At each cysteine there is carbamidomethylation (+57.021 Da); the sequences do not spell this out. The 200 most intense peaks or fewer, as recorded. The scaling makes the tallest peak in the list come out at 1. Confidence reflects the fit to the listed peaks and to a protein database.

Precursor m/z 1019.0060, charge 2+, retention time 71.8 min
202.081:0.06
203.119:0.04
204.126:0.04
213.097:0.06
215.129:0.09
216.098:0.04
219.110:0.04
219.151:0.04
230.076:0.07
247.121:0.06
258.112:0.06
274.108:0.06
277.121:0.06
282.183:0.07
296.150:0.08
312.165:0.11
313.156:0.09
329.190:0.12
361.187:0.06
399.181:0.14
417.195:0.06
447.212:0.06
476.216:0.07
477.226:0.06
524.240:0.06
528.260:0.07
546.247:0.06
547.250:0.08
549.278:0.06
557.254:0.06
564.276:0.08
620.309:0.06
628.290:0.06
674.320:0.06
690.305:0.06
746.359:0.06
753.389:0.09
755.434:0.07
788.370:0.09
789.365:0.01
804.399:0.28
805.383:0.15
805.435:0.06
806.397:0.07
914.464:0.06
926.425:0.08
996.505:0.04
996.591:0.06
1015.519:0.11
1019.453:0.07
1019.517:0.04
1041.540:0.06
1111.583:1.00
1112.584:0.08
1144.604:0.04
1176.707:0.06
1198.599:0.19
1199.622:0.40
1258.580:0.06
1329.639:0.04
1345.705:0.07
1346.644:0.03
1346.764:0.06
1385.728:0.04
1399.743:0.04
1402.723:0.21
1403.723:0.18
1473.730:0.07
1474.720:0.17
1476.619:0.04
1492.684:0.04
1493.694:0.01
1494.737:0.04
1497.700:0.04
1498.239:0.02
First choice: SDITFAGFSPPIPSQYPGR
Confidence in the match: 99%
PTMs: none
Calculated monoisotopic mass: 2036.0003 Da
Error: -1.4 ppm
Explained intensity: 46%
Precursor neutral mass: 2035.997 Da
What each peak is: 329.190 y3, 620.309 y5, 804.399 y7, 1111.583 y10, 1198.599 y11, 1345.705 y12, 1402.723 y13, 1473.730 y14, 417.195 b4, 564.276 b5, 926.425 b9, 312.165 y3-17, 690.305 y6-17, 996.505 y9-18, 399.181 b4-18, 546.247 b5-18, 674.320 b7-18, 216.098 int. SQ, 219.110 int. FA, 1112.584 y10 iso1, 1403.723 y13 iso1

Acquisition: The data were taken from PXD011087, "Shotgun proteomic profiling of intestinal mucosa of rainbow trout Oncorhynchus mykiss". Material from Oncorhynchus mykiss was analysed. Conditions of this sample: material: posterior intestinal mucosa; treatment: Yersinia ruckeri biotype 2 (A7959-11) bath exposure; time: 3 days post exposure; extract: FASP tryptic digest. Peptides were produced with trypsin as the protease. Instrument used: TripleTOF 5600.